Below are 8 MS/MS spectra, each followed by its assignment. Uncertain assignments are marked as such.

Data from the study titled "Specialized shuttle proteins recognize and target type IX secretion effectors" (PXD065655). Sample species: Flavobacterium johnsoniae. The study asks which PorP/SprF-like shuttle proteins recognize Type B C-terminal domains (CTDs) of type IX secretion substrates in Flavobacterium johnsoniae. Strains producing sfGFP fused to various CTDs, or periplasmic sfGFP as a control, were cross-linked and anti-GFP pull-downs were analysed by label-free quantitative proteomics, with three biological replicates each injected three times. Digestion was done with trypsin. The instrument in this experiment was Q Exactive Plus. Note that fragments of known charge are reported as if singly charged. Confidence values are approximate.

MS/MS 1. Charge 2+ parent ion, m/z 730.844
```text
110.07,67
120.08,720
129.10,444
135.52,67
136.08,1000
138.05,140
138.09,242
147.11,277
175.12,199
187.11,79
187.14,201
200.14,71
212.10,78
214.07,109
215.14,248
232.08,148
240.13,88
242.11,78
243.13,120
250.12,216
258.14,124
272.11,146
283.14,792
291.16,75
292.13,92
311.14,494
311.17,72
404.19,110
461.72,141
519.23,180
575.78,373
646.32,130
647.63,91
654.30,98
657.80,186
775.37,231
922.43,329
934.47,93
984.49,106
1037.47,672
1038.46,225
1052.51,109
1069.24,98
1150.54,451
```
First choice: FYIDFENKD(cam)GR [70%]
Ions assigned:
```text
110.07,67 "n/a"
120.08,720 "Imm-F"
129.10,444 "n/a"
135.52,67 "n/a"
136.08,1000 "Imm-Y"
138.05,140 "n/a"
138.09,242 "n/a"
147.11,277 "n/a"
175.12,199 "y1"
187.11,79 "n/a"
187.14,201 "n/a"
200.14,71 "n/a"
212.10,78 "n/a"
214.07,109 "n/a"
215.14,248 "n/a"
232.08,148 "n/a"
240.13,88 "n/a"
242.11,78 "n/a"
243.13,120 "n/a"
250.12,216 "n/a"
258.14,124 "n/a"
272.11,146 "n/a"
283.14,792 "a2"
291.16,75 "n/a"
292.13,92 "n/a"
311.14,494 "b2"
311.17,72 "n/a"
404.19,110 "y3"
461.72,141 "y7²⁺"
519.23,180 "y8²⁺"
575.78,373 "y9²⁺"
646.32,130 "y5"
647.63,91 "n/a"
654.30,98 "n/a"
657.80,186 "n/a"
775.37,231 "y6"
922.43,329 "y7"
934.47,93 "n/a"
984.49,106 "n/a"
1037.47,672 "y8"
1038.46,225 "n/a"
1052.51,109 "n/a"
1069.24,98 "n/a"
1150.54,451 "y9"
```

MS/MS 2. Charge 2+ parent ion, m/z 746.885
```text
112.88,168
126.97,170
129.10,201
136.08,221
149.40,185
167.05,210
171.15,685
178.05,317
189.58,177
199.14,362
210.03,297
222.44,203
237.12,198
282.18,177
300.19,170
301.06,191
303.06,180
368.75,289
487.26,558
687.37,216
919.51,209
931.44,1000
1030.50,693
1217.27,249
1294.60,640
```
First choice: unassigned

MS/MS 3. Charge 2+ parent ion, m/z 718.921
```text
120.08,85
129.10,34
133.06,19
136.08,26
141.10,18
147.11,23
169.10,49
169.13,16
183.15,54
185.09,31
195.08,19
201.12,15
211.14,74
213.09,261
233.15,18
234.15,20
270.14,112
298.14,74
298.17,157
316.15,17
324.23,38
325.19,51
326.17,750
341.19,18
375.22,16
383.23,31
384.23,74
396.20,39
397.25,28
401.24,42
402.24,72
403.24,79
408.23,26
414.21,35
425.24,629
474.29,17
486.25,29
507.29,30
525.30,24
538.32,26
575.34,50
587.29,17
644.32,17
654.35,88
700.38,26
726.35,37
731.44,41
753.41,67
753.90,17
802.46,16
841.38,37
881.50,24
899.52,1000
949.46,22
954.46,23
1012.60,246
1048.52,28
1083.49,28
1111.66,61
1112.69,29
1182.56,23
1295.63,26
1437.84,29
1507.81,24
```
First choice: (fo)-SPIVIPAGVTVEVK [85%]
Formula: C66H113N15O20
Protein's organism: Flavobacterium johnsoniae
Ions assigned:
```text
120.08,85 "n/a"
129.10,34 "y1-H2O"
133.06,19 "n/a"
136.08,26 "n/a"
141.10,18 "int. PA-CO"
147.11,23 "y1"
169.10,49 "int. PA"
169.13,16 "n/a"
183.15,54 "int. PI-CO"
185.09,31 "a2"
195.08,19 "b2-H2O"
201.12,15 "int. VT"
211.14,74 "int. PI"
213.09,261 "b2"
233.15,18 "n/a"
234.15,20 "n/a"
270.14,112 "n/a"
298.14,74 "n/a"
298.17,157 "a3"
316.15,17 "n/a"
324.23,38 "n/a"
325.19,51 "int. PAGV"
326.17,750 "b3"
341.19,18 "n/a"
375.22,16 "y3"
383.23,31 "n/a"
384.23,74 "n/a"
396.20,39 "n/a"
397.25,28 "a4"
401.24,42 "n/a"
402.24,72 "n/a"
403.24,79 "n/a"
408.23,26 "n/a"
414.21,35 "n/a"
425.24,629 "b4"
474.29,17 "y4"
486.25,29 "n/a"
507.29,30 "n/a"
525.30,24 "int. PAGVTV"
538.32,26 "b5"
575.34,50 "y5"
587.29,17 "n/a"
644.32,17 "n/a"
654.35,88 "n/a"
700.38,26 "n/a"
726.35,37 "n/a"
731.44,41 "y7"
753.41,67 "n/a"
753.90,17 "n/a"
802.46,16 "y8"
841.38,37 "n/a"
881.50,24 "y9-H2O"
899.52,1000 "y9"
949.46,22 "n/a"
954.46,23 "n/a"
1012.60,246 "y10"
1048.52,28 "n/a"
1083.49,28 "n/a"
1111.66,61 "y11"
1112.69,29 "n/a"
1182.56,23 "n/a"
1295.63,26 "n/a"
1437.84,29 "n/a"
1507.81,24 "n/a"
```

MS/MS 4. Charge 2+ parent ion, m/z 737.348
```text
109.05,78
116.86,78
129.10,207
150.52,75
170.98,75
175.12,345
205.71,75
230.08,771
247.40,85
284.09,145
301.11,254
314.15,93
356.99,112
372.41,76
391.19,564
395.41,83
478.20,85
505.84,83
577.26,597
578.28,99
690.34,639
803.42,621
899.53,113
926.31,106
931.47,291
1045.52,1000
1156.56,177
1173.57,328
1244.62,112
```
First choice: DNAQNQLLE(cam)SER [70%]
Ions assigned:
```text
109.05,78 "n/a"
116.86,78 "n/a"
129.10,207 "n/a"
150.52,75 "n/a"
170.98,75 "n/a"
175.12,345 "y1"
205.71,75 "n/a"
230.08,771 "b2"
247.40,85 "n/a"
284.09,145 "b3-NH3"
301.11,254 "b3"
314.15,93 "n/a"
356.99,112 "n/a"
372.41,76 "n/a"
391.19,564 "y3"
395.41,83 "n/a"
478.20,85 "n/a"
505.84,83 "n/a"
577.26,597 "y4"
578.28,99 "y9-H2O²⁺"
690.34,639 "y5"
803.42,621 "y6"
899.53,113 "n/a"
926.31,106 "n/a"
931.47,291 "y7"
1045.52,1000 "y8"
1156.56,177 "y9-NH3"
1173.57,328 "y9"
1244.62,112 "y10"
```

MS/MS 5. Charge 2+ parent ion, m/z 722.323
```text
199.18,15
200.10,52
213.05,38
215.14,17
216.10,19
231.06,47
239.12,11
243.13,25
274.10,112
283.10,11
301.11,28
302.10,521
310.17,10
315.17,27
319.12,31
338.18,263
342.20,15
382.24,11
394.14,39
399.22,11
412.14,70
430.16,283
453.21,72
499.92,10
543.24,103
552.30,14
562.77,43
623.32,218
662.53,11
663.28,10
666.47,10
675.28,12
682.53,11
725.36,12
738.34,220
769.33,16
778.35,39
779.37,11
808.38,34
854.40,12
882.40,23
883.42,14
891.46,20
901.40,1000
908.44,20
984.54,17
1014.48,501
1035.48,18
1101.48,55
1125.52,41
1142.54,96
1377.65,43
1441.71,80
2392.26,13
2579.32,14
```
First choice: (fo)-SDAQIYDGLDYR [80%]; S(fo)DAQIYDGLDYR [10%]
Same sequence; the site is what is uncertain.
Ions assigned for the leading candidate:
```text
199.18,15 "n/a"
200.10,52 "int. AQ"
213.05,38 "b2-H2O"
215.14,17 "n/a"
216.10,19 "n/a"
231.06,47 "b2"
239.12,11 "n/a"
243.13,25 "n/a"
274.10,112 "a3"
283.10,11 "n/a"
301.11,28 "n/a"
302.10,521 "b3"
310.17,10 "n/a"
315.17,27 "n/a"
319.12,31 "n/a"
338.18,263 "y2"
342.20,15 "n/a"
382.24,11 "n/a"
394.14,39 "n/a"
399.22,11 "n/a"
412.14,70 "b4-H2O"
430.16,283 "b4"
453.21,72 "y3"
499.92,10 "n/a"
543.24,103 "b5"
552.30,14 "n/a"
562.77,43 "y9-H2O²⁺"
623.32,218 "y5"
662.53,11 "n/a"
663.28,10 "n/a"
666.47,10 "n/a"
675.28,12 "n/a"
682.53,11 "n/a"
725.36,12 "n/a"
738.34,220 "y6"
769.33,16 "n/a"
778.35,39 "n/a"
779.37,11 "n/a"
808.38,34 "n/a"
854.40,12 "n/a"
882.40,23 "n/a"
883.42,14 "n/a"
891.46,20 "n/a"
901.40,1000 "y7"
908.44,20 "n/a"
984.54,17 "n/a"
1014.48,501 "y8"
1035.48,18 "n/a"
1101.48,55 "n/a"
1125.52,41 "y9-NH3"
1142.54,96 "y9"
1377.65,43 "n/a"
1441.71,80 "n/a"
2392.26,13 "n/a"
2579.32,14 "n/a"
```

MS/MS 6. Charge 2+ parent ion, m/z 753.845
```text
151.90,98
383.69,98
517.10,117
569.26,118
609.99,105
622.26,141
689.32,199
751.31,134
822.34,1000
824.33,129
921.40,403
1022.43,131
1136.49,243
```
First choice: AGLENTVAETE(cam)C(cam)R [35%]
Ions assigned:
```text
151.90,98 "n/a"
383.69,98 "n/a"
517.10,117 "n/a"
569.26,118 "b6-NH3"
609.99,105 "n/a"
622.26,141 "y4"
689.32,199 "n/a"
751.31,134 "y5"
822.34,1000 "y6"
824.33,129 "n/a"
921.40,403 "y7"
1022.43,131 "n/a"
1136.49,243 "y9"
```

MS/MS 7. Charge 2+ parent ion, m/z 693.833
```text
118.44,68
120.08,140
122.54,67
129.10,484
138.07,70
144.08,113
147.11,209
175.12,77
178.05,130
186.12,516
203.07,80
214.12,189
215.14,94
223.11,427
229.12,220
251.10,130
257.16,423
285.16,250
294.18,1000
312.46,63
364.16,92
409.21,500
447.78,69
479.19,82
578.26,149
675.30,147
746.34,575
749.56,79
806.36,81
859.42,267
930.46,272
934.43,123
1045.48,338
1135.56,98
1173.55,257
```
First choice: NVQDAIAD(cam)AEQR [40%]; NVQDAIADAE(cam)QR [35%]
Same sequence; the site is what is uncertain.
Ions assigned for the leading candidate:
```text
118.44,68 "n/a"
120.08,140 "n/a"
122.54,67 "n/a"
129.10,484 "n/a"
138.07,70 "n/a"
144.08,113 "n/a"
147.11,209 "n/a"
175.12,77 "y1"
178.05,130 "n/a"
186.12,516 "a2"
203.07,80 "n/a"
214.12,189 "b2"
215.14,94 "n/a"
223.11,427 "n/a"
229.12,220 "n/a"
251.10,130 "n/a"
257.16,423 "n/a"
285.16,250 "n/a"
294.18,1000 "n/a"
312.46,63 "n/a"
364.16,92 "n/a"
409.21,500 "n/a"
447.78,69 "n/a"
479.19,82 "n/a"
578.26,149 "n/a"
675.30,147 "y5"
746.34,575 "y6"
749.56,79 "n/a"
806.36,81 "n/a"
859.42,267 "y7"
930.46,272 "y8"
934.43,123 "n/a"
1045.48,338 "y9"
1135.56,98 "n/a"
1173.55,257 "y10"
```

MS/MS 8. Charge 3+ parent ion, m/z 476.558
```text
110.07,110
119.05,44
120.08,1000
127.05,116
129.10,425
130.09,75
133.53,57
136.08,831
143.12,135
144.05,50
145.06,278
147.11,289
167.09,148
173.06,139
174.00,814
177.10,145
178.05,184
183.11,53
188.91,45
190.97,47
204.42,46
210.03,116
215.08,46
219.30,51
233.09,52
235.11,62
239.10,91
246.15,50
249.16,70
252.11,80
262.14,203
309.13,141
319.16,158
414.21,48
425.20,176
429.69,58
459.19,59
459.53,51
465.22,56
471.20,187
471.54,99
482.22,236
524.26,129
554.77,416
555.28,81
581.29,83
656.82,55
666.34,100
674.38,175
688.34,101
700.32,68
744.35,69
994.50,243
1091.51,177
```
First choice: DGFNHIYVYD(cam)K [65%]
Ions assigned:
```text
110.07,110 "Imm-H"
119.05,44 "n/a"
120.08,1000 "Imm-F"
127.05,116 "n/a"
129.10,425 "y1-H2O"
130.09,75 "y1-NH3"
133.53,57 "n/a"
136.08,831 "Imm-Y"
143.12,135 "n/a"
144.05,50 "n/a"
145.06,278 "a2"
147.11,289 "y1"
167.09,148 "n/a"
173.06,139 "b2"
174.00,814 "n/a"
177.10,145 "n/a"
178.05,184 "n/a"
183.11,53 "n/a"
188.91,45 "n/a"
190.97,47 "n/a"
204.42,46 "n/a"
210.03,116 "n/a"
215.08,46 "n/a"
219.30,51 "n/a"
233.09,52 "n/a"
235.11,62 "n/a"
239.10,91 "n/a"
246.15,50 "n/a"
249.16,70 "n/a"
252.11,80 "int. NH"
262.14,203 "n/a"
309.13,141 "n/a"
319.16,158 "y2"
414.21,48 "int. HIY"
425.20,176 "n/a"
429.69,58 "n/a"
459.19,59 "n/a"
459.53,51 "n/a"
465.22,56 "b8-NH3²⁺"
471.20,187 "n/a"
471.54,99 "n/a"
482.22,236 "y3"
524.26,129 "n/a"
554.77,416 "y8²⁺"
555.28,81 "n/a"
581.29,83 "y4"
656.82,55 "y10²⁺"
666.34,100 "n/a"
674.38,175 "n/a"
688.34,101 "n/a"
700.32,68 "n/a"
744.35,69 "y5"
994.50,243 "y7"
1091.51,177 "b9-H2O"
```